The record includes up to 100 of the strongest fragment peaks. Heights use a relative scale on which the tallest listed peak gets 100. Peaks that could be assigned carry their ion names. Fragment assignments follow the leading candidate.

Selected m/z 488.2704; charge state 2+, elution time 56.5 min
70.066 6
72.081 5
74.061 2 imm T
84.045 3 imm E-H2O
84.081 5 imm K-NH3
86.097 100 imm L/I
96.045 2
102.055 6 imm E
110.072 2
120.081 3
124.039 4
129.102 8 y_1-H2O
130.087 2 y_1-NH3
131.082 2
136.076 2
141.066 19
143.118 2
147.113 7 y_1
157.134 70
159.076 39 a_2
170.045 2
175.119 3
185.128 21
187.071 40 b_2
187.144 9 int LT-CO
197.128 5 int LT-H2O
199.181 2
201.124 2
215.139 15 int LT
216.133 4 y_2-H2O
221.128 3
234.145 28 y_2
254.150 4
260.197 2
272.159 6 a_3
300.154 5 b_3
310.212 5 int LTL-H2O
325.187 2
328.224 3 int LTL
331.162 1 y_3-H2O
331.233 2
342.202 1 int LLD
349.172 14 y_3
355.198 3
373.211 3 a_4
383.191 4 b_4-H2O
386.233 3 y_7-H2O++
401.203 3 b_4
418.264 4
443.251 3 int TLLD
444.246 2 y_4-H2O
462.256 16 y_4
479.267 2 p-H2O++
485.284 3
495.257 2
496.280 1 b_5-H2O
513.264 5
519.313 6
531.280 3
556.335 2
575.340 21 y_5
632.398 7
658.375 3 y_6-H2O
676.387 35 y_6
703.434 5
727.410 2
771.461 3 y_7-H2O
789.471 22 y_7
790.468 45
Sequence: GELTLLDSK
Chance of being right: 99%
PTMs: none; Monoisotopic mass: 974.5284 Da; Precursor error: -2.2 ppm; Intensity explained: 64%; Protein: Single-stranded DNA-binding protein (ssb, A0ABX6EFI9)
Probable second peptide in the scan: AISALTSAIK, 2+, precursor 487.80. Ions: 185.128 is b_2; 260.197 is y_2; 331.233 is y_3; 418.264 is y_4; 519.313 is y_5; 632.398 is y_6; 703.434 is y_7; 790.468 is y_8

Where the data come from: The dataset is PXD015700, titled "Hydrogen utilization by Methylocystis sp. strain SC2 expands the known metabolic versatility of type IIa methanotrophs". This sample is of Methylocystis hydrogenophila origin. The sample: strain: SC2; material: cells. The protease used was trypsin. Source instrument: Q Exactive.